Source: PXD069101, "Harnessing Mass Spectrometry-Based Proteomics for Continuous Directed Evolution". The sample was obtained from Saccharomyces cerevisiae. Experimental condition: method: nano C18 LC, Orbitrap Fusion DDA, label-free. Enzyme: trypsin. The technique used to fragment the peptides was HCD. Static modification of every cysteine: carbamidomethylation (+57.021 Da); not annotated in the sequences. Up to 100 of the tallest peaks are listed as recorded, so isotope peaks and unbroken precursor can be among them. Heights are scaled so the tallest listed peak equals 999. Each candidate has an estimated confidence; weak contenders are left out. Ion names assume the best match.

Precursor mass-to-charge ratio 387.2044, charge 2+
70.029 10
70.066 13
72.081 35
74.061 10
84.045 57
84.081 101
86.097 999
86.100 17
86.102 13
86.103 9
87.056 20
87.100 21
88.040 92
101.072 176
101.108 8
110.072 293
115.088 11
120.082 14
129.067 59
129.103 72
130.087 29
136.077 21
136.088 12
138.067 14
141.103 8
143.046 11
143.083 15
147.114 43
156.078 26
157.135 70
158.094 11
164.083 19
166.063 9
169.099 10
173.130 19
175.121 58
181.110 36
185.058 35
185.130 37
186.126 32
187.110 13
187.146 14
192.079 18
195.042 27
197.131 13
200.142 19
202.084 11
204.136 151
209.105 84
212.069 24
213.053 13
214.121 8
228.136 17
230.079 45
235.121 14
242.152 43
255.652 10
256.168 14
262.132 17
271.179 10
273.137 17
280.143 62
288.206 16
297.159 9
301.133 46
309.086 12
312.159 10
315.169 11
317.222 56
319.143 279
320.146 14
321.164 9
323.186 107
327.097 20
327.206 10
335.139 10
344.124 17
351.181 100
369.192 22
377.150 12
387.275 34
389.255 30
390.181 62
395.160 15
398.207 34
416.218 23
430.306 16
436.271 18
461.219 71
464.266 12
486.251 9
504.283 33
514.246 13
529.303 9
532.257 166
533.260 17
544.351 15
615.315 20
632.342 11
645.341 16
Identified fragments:
319.143  y2 +HY
390.181  y3 +A
461.219  y4 +A
532.257  y5 +A
645.341  y6 +I
129.067  b2 +GA
242.152  b3 +I
301.133  y2-H2O
101.072  a2
115.088  internal-AA-CO
143.083  internal-AA
157.135  internal-AI-CO
181.110  internal-AH-CO
185.130  internal-AI
209.105  internal-AH
214.121  internal-AAA
256.168  internal-AIA
280.143  internal-AAH
327.206  internal-AIAA
351.181  internal-AAAH
86.097  imm. L/I
110.072  imm. H
136.077  imm. Y
320.146  y2 isotope
533.260  y5 isotope
Suggested sequence: GAIAAAHY (near certain, 98%)
Elemental formula: C35H52N10O10
Calculated mass: 772.3868 Da
Matched intensity: 59%
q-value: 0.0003
Organism: Saccharomyces cerevisiae
Observed mass: 772.394 Da